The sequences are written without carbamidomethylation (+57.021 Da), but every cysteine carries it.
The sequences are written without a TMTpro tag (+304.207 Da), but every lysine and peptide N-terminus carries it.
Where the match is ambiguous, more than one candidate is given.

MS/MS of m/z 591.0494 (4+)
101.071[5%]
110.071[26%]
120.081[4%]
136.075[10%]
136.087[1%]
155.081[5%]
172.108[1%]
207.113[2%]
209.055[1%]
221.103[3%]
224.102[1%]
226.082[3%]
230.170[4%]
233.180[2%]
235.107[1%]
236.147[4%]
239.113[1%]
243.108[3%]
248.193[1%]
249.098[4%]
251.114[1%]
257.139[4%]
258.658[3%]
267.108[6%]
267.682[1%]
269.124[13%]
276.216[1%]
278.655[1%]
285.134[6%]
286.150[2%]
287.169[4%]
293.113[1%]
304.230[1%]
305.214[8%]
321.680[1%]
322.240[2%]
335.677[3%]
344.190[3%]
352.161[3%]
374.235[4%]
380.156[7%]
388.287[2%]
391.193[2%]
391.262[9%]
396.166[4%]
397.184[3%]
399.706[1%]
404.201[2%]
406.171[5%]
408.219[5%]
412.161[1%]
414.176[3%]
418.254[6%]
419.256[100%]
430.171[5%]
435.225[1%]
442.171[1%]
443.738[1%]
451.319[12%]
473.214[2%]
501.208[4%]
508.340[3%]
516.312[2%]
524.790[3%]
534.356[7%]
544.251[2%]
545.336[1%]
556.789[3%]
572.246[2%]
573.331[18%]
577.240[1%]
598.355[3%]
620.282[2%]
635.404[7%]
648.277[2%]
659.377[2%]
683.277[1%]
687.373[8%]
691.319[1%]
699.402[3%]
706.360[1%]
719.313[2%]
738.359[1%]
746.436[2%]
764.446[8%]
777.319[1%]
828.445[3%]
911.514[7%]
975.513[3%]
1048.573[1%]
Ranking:
  NPGNQAAYEHFETM(ox)K	confident, 99%
PTMs: oxidation on M14
Calculated mass: 2360.1716 Da
Matched intensity: 75%
Backbone bonds with an ion: 11 of 14
Source protein: Vinculin (VCL, P18206)
Residues: 685-699
Protein's organism: Homo sapiens
Residues whose order the peaks leave open: Q5-A6, A7-E9
Interpreted peaks: 451.319 = y1, 598.355 = y2, 699.402 = y3, 828.445 = y4, 975.513 = y5, 556.789 = y6(2+), 738.359 = y9(2+), 419.256 = b1, 516.312 = b2, 573.331 = b3, 687.373 = b4, 534.356 = y2-CH4SO, 635.404 = y3-CH4SO, 764.446 = y4-CH4SO, 911.514 = y5-CH4SO, 1048.573 = y6-CH4SO, 524.790 = y6-CH4SO(2+), 706.360 = y9-CH4SO(2+), 391.262 = a1, 545.336 = a3, 659.377 = a4, 155.081 = internal PG, 207.113 = internal AY-CO, 235.107 = internal AY, 239.113 = internal EH-CO, 243.108 = internal NQ, 249.098 = internal EH-H2O, 257.139 = internal HF-CO, 267.108 = internal EH, 269.124 = internal PGN, 285.134 = internal HF, 293.113 = internal YE, 396.166 = internal EHF-H2O, 397.184 = internal PGNQ, 412.161 = internal YEH-H2O, 414.176 = internal EHF, 430.171 = internal YEH, 501.208 = internal AYEH, 577.240 = internal YEHF, 101.071 = immonium Q, 110.071 = immonium H, 120.081 = immonium F, 136.075 = immonium Y, 305.214 = tag ion

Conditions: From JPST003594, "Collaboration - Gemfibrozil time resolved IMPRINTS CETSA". Sample origin: Homo sapiens. The enzyme used for digestion was trypsin. MS2 spectra: HCD, acquired on Q Exactive.